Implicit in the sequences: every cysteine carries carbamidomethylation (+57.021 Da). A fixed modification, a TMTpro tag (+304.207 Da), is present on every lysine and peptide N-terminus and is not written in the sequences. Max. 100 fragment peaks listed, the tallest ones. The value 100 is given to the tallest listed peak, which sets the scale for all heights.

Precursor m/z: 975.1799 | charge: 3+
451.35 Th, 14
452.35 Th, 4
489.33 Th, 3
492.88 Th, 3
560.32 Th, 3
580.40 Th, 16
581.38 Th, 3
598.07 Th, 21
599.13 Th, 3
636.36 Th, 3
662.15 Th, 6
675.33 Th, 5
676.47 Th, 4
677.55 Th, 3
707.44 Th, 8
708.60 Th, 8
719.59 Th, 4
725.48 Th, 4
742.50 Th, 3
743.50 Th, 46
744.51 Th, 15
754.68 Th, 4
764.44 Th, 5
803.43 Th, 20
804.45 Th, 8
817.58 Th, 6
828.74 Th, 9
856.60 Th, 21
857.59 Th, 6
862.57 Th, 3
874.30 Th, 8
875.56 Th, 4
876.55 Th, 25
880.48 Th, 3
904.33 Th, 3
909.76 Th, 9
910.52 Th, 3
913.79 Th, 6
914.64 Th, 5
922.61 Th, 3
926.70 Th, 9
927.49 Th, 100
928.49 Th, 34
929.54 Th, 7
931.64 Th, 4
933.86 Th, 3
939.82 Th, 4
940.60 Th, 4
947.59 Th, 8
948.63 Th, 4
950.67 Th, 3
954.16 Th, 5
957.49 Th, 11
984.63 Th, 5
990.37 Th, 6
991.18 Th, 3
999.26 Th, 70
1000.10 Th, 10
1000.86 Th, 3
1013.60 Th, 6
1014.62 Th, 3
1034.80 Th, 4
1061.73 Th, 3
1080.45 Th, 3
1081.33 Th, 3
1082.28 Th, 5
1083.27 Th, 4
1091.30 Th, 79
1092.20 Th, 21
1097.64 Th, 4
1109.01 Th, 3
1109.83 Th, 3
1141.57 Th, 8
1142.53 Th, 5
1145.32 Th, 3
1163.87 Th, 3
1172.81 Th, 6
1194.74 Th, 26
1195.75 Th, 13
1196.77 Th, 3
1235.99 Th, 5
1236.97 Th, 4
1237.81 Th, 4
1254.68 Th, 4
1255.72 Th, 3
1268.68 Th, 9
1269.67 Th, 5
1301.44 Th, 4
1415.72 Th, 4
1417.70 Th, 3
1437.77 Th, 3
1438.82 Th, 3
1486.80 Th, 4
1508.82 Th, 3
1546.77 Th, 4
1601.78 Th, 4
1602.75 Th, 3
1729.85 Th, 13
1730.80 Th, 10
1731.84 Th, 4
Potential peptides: {"EMAAGYPPFFADQPIQIYEK": "99%"}
Modified residues: only the fixed ones
Chemical formula: C125[13C]14H205N25[15N]4O37S
Error: +1.9 ppm
Explained intensity: 62%
Bond coverage: 16 of 19
Peptide ends: one end was not made by the enzyme
Peaks accounted for: 927.49 b_6 | 1091.30 b_17^2 | 999.26 y_14^2 | 743.50 y_3 | 928.49 b_6+i | 1194.74 y_7 | 598.07 y_7^2 | 856.60 y_4 | 580.40 y_2 | 744.51 y_3+i | 451.35 y_1 | 1729.85 b_13 | 1195.75 y_7+i | 1730.80 b_13+i | 1268.68 b_9 | 828.74 y_11^2 | 707.44 b_4 | 857.59 y_4+i | 1269.67 b_9+i | 764.44 b_5 | 984.63 y_5 | 452.35 y_1+i | 1415.72 b_10 | 725.48 y_3-H2O | 1486.80 b_11 | 1097.64 y_6 | 1601.78 b_12 | 1437.77 y_9 | 950.67 y_13^2 | 636.36 b_3 | 1602.75 b_12+i | 581.38 y_2+i | 1438.82 y_9+i | 1508.82 y_10

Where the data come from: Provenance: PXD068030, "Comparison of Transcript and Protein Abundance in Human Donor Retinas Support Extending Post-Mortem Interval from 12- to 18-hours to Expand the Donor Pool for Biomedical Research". Sample: Homo sapiens. Sample conditions: material: retina (macular punch inferior to fovea); mixed in multiplex: post-mortem interval 12 h and 18 h, 7 donors; fraction: high pH fraction 29% acetonitrile. Digestion was done with trypsin. Measured on Orbitrap Eclipse (CID). The fragment scans are low resolution (about ±0.5 m/z).